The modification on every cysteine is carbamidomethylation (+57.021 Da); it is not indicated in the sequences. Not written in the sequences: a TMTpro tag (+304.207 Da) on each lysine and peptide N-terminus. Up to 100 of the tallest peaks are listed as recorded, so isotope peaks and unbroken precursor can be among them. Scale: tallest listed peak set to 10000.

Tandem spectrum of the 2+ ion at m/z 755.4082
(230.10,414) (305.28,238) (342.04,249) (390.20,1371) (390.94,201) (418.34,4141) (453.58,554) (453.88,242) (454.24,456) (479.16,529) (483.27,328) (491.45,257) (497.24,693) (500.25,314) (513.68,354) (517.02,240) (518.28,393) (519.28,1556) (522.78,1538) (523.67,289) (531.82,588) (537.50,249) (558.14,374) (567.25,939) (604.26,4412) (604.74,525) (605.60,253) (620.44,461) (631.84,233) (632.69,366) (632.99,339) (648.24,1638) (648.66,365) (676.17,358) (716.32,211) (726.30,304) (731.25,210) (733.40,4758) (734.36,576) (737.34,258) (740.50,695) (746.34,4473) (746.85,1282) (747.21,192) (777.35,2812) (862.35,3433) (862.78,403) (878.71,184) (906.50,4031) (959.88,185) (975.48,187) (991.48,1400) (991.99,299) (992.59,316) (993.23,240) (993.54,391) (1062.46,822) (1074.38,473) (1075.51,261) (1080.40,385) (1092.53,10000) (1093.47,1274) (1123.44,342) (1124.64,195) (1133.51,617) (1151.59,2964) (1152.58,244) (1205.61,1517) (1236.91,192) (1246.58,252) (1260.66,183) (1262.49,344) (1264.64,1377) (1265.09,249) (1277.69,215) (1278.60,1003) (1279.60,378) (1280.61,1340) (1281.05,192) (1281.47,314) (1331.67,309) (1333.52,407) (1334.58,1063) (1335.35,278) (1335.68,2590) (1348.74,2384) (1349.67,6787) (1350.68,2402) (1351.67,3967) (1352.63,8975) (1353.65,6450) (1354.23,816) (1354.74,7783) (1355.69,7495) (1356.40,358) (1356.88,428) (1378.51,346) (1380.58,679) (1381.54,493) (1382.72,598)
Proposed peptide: LTEEESSAIAR, very high, 99%
Modified residues: only the fixed ones
Precursor mass error: +0.8 ppm
Matched intensity: 43%
Bond coverage: 9 of 10
Protein match: Proteasome subunit beta (prcB, A0A291Q4S4)
Taxon: Streptomyces formicae
Neutral mass: 1508.802 Da
Fragment ions:
1092.53 → y10
733.40 → y7
746.34 → precursor-H2O++
604.26 → y6
418.34 → b1
906.50 → b5
862.35 → y8
1151.59 → b8
777.35 → b4
1335.68 → b10
648.24 → b3
519.28 → b2
991.48 → y9
1264.64 → b9
390.20 → a1
1093.47 → y10 13C
1062.46 → b7-H2O
1133.51 → b8-H2O
734.36 → y7 13C
620.44 → a3
993.54 → b6
500.25 → y5-NH3
491.45 → a2
1246.58 → b9-H2O
1152.58 → b8 13C
716.32 → y7-NH3
975.48 → b6-H2O

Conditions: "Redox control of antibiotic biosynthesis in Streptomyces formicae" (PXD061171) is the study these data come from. Source species: Streptomyces formicae. Recorded for this sample: material: whole-cell biomass; medium: SFM agar; time: 5 days growth. For digestion, trypsin was used. Measured on Orbitrap Eclipse (CID). The fragment scans are low resolution (about ±0.5 m/z).